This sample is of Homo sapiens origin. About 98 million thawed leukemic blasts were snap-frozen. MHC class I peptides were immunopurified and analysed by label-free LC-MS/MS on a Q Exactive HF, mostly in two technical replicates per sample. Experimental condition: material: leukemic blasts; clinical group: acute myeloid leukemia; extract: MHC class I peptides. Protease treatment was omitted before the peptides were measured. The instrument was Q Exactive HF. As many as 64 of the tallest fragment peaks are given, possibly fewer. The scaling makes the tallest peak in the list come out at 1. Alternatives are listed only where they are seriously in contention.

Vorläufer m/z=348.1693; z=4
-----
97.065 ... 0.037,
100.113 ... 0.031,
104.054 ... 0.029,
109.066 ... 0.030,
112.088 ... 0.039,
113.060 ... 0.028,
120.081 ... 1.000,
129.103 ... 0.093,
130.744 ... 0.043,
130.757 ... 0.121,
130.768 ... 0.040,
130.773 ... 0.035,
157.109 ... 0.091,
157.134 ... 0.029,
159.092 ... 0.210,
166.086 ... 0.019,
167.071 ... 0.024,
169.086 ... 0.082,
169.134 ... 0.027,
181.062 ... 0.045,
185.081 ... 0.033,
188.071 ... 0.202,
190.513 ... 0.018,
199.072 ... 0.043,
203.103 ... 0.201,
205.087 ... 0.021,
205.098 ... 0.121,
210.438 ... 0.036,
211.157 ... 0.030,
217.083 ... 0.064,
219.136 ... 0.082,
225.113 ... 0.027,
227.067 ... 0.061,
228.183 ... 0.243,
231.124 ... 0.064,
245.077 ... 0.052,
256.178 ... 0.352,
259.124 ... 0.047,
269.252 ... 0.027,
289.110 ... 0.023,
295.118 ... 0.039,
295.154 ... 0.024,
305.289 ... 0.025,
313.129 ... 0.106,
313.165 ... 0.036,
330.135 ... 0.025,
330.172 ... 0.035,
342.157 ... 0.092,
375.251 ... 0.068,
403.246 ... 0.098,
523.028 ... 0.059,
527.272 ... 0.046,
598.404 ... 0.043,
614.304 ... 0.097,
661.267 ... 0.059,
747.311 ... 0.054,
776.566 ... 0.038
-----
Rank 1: RVFEDESGKHW (prob. 99%)
PTMs: none | Elemental formula: C62H88N18O19 | Precursor error: +0.6 ppm | Bond coverage: 6 of 10 | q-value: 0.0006 | Neutral mass: 1388.648 Da | Order taken from the database: R1-V2, E4-E6, G8-K9
Peaks accounted for:
m/z 112.088: immonium R-NH3
m/z 120.081: immonium F
m/z 159.092: immonium W
m/z 199.072: internal ES-H2O
m/z 205.098: y1
m/z 217.083: internal ES
m/z 227.067: internal ED-H2O
m/z 228.183: a2
m/z 245.077: internal ED
m/z 256.178: b2
m/z 342.157: y2
m/z 375.251: a3
m/z 403.246: b3
m/z 527.272: y4
m/z 614.304: y5